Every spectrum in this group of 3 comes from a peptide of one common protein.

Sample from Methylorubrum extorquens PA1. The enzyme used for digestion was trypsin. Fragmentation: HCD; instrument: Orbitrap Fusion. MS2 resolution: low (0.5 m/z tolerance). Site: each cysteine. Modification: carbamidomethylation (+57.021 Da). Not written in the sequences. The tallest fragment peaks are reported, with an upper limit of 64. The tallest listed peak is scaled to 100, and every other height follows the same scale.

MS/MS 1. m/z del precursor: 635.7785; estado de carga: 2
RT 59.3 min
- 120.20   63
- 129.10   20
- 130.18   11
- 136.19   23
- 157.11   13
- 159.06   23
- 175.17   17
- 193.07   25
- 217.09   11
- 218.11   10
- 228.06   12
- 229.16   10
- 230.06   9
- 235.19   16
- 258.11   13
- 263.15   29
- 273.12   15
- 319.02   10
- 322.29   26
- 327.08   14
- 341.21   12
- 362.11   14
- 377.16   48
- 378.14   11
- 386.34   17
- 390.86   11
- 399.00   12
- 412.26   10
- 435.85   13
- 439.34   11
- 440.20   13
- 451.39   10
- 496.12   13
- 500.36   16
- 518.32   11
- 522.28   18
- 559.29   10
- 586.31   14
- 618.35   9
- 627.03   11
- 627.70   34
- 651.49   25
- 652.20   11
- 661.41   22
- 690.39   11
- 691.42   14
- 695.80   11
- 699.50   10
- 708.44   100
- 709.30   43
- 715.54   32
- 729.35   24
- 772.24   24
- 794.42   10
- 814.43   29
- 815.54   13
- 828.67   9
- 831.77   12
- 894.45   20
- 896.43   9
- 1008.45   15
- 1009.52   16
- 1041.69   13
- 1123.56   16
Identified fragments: 175.17: y1 +R, 322.29: y2 +F, 451.39: y3 +E, 522.28: y4 +A, 651.49: y5 +E, 708.44: y6 +G, 894.45: y7 +W, 1008.45: y8 +N, 1123.56: y9 +D, 263.15: b2 +FD, 377.16: b3 +N, 157.11: y1-H2O, 690.39: y6-H2O, 235.19: a2, 627.03: prec-H2O^2, 627.70: prec-NH3^2, 159.06: imm W, 378.14: b3 13C, 709.30: y6 13C
Potential peptides:
* FDNWGEAEFR | 99%

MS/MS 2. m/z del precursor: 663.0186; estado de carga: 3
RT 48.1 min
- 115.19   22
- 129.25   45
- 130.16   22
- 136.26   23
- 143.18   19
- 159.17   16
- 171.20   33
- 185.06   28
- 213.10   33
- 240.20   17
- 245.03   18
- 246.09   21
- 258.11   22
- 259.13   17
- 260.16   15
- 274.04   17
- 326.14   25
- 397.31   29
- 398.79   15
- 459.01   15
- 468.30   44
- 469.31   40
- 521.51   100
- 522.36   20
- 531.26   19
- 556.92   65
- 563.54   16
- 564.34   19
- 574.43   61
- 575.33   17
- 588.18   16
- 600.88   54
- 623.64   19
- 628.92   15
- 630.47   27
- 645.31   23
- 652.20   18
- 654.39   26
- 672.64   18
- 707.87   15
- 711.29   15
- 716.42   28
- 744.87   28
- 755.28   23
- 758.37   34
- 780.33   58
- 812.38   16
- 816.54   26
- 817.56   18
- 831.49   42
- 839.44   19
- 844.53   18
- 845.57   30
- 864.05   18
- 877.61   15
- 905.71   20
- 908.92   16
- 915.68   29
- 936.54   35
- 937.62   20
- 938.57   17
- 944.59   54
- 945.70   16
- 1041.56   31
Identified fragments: 574.43: y4, 816.54: y6 +NQ, 915.68: y7 +V, 716.42: y11^2, 744.87: y12^2 +G, 780.33: y13^2 +A, 844.53: y14^2 +K, 908.92: y15^2 +E, 171.20: b2 +VA, 758.37: b8, 129.25: y1-H2O, 654.39: b7-NH3, 143.18: a2, 944.59: y16^2 or b9, 159.17: imm W, 575.33: y4 13C
Potential peptides:
* VAEKAGDSWQVNQWLKK | 99%

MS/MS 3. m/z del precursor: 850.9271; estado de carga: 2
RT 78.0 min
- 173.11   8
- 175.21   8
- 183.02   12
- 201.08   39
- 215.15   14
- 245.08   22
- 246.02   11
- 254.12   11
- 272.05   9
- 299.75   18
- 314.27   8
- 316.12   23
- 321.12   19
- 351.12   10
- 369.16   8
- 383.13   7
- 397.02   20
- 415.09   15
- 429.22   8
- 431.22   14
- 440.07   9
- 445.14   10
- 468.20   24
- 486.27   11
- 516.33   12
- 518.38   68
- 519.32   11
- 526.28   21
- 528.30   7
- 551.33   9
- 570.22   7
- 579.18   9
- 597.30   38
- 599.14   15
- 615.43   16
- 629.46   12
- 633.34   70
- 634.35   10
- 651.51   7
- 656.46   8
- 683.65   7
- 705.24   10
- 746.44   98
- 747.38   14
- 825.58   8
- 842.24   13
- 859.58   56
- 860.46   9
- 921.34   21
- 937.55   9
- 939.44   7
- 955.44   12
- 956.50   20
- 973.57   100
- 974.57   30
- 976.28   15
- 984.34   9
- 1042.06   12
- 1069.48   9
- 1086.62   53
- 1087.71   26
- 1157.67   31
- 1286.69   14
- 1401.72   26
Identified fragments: 175.21: y1 +R, 431.22: y4 +GQA, 518.38: y5 +S, 633.34: y6 +D, 746.44: y7 +L, 859.58: y8 +L, 973.57: y9 +N, 1086.62: y10 +L, 1157.67: y11 +A, 1286.69: y12 +E, 1401.72: y13 +D, 201.08: b2 +EA, 415.09: b4 +VD, 615.43: b6 +EA, 955.44: b9 +LNL, 956.50: y9-NH3, 570.22: y11-H2O^2, 526.28: b5-H2O, 597.30: b6-H2O, 825.58: b8-NH3, 937.55: b9-H2O, 173.11: a2, 516.33: a5, 842.24: prec-H2O^2, 519.32: y5 13C, 634.35: y6 13C, 747.38: y7 13C, 860.46: y8 13C, 974.57: y9 13C, 1087.71: y10 13C
Potential peptides:
* EAVDEALNLLDSGQAR | 99%

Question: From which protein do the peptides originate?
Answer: 2,3,4,5-tetrahydropyridine-2,6-dicarboxylate N-succinyltransferase (dapD, A9W317).

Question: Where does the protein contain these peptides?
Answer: EAVDEALNLLDSGQAR (30-45), VAEKAGDSWQVNQWLKK (46-62), FDNWGEAEFR (93-102).

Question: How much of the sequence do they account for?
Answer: Coverage 15% (43/280 residues).